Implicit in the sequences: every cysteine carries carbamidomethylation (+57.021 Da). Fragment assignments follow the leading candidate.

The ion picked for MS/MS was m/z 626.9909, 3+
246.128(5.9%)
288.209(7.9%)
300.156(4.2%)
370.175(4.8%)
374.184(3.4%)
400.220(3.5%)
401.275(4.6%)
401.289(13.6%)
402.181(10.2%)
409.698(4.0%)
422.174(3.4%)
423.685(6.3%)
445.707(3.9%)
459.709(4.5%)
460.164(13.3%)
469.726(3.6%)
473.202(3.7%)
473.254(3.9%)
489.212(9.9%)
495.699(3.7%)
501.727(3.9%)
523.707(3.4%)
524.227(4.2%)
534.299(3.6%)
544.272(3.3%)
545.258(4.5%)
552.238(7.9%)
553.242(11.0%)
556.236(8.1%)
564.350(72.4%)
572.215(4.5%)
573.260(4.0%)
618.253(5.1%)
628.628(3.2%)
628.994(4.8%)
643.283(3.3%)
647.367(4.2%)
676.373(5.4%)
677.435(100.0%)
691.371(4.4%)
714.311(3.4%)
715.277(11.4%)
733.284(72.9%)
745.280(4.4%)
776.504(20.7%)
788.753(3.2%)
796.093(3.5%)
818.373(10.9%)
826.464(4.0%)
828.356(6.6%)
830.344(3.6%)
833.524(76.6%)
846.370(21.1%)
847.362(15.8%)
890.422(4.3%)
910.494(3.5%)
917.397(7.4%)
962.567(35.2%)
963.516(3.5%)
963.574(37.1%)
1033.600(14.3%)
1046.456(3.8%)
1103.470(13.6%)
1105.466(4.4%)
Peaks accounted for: y(3)+ (401.29) | y(4)+ (564.35) | y(5)+ (677.44) | y(6)+ (776.50) | y(7)+ (833.52) | y(8)+ (962.57) | y(9)+ (1033.60) | b(3)+ (402.18) | b(4)+ (489.21) | b(5)+ (618.25) | b(6)+ (733.28) | b(7)+ (846.37) | b(8)+ (917.40) | b(9)+ (1046.46) | b(10)+ (1103.47) | b(6)-H2O+ (715.28) | b(7)-H2O+ (828.36) | a(2)+ (246.13) | a(3)+ (374.18) | a(7)+ (818.37) | int DIA (300.16) | int QSED (460.16) | y(8)+ iso1 (963.57)
Proposed peptides:
* CIQSEDIAEGVLYIIR: firm
Modifications: only the fixed ones
Calculated monoisotopic mass: 1877.9557 Da
Bonds covered: 11 of 15
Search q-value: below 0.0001
Stretches of unproven order: C1-Q3, I14-R16

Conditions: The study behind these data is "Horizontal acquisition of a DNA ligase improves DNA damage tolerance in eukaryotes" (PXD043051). Species of origin: Adineta vaga. Sample details: material: whole animal soluble protein extract. Proteins were cut into peptides with trypsin. Measured on timsTOF Pro.